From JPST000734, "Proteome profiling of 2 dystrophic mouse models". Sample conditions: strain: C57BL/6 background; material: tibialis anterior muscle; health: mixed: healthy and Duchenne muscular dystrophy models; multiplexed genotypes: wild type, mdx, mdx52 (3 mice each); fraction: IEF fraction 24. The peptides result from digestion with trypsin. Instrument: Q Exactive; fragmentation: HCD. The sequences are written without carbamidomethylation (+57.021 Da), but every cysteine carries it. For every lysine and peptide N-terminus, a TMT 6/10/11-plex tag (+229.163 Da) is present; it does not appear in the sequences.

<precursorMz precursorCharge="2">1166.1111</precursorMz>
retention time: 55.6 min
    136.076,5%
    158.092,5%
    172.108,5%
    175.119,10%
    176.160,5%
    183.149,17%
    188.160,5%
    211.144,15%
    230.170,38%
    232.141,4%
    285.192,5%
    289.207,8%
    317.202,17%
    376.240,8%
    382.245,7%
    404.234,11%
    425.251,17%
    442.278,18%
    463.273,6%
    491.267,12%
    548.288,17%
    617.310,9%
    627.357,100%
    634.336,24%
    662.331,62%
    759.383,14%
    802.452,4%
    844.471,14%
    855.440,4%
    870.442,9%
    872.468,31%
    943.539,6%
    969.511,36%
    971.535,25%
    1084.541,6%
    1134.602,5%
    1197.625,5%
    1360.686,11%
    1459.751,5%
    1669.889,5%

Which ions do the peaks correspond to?
627.357: y6
662.331: b5
230.170: cleaved tag
969.511: y10
872.468: b7
971.535: b8
634.336: a5
442.278: y4
317.202: b1
548.288: b4
183.149: internal PL-CO
425.251: y4-NH3
211.144: internal PL
759.383: b6
844.471: a7
491.267: b3
404.234: b2
1360.686: y13
175.119: y1
870.442: y9
289.207: a1
376.240: a2
943.539: a8
463.273: a3
1084.541: y11
1197.625: y12
1669.889: y16
1134.602: b9
158.092: y1-NH3
1459.751: y14
136.076: immonium Y
232.141: y2
855.440: b7-NH3

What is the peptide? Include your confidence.
SSSGNPLVYLDVGADGQPLGR
Estimated confidence: high, 99%
Also possible: nothing close

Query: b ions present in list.
b1, b2, b3, b4, b5, b6, b7, b8 and b9.

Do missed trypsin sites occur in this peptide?
It has none.

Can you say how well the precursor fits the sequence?
With a calculated m/z of 1166.1107, the error comes to +0.3 ppm.